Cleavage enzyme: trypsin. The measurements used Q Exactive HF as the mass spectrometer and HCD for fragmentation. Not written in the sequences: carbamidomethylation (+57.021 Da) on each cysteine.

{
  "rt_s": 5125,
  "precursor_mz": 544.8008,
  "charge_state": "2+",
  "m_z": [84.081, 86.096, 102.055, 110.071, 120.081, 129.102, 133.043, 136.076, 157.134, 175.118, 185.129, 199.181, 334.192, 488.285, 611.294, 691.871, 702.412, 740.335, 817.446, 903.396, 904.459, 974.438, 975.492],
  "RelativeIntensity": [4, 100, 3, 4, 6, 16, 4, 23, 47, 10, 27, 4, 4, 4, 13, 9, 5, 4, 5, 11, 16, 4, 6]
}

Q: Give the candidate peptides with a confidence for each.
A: LASDTIEALR
Match confidence: 99%

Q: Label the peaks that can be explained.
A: y1 +R 175.118; y4 +EAL 488.285; y6 +TI 702.412; y7 +D 817.446; y8 +S 904.459; y9 +A 975.492; b2 +LA 185.129; a2 157.134; Imm-L/I 86.096; Imm-E 102.055

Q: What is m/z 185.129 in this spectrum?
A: The ion at m/z 185.129 is b2, corresponding to the first 2 residues (LA), charge 1+.